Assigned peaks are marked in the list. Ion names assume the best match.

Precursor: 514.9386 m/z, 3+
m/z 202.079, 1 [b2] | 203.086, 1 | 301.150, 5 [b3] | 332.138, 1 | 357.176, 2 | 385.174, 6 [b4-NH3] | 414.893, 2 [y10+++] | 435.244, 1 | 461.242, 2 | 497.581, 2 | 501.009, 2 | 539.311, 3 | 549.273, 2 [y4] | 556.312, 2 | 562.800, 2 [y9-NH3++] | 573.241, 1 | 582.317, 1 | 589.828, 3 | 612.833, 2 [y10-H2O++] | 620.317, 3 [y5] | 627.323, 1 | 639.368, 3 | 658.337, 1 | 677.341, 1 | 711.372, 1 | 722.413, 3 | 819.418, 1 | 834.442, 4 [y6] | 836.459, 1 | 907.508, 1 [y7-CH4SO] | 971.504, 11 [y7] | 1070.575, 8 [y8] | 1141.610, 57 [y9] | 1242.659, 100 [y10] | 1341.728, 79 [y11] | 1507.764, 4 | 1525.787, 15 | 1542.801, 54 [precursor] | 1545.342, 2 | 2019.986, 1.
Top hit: SNVTAVHK(hib)ANIM(ox)R
Match probability: 90%
Next best: none in contention
Theoretical neutral mass: 1541.7984 Da
Mass error: -2.9 ppm
Share of listed intensity explained: 86%
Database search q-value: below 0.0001
Protein's organism: Mus musculus
Order taken from the database: S1-N2, N10-R13

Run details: Material from Mus musculus was analysed. Kidney tissue ground in liquid nitrogen and lysed in 8 M urea with deacetylase inhibitors (NAM, TSA). Proteins reduced with DTT, alkylated with iodoacetamide and digested with trypsin. Lactyl-lysine peptides enriched, analysed by LC-MS/MS on a timsTOF Pro. The enzyme used for digestion was trypsin. Recorded on timsTOF Pro. Note that fragments of known charge are reported as if singly charged.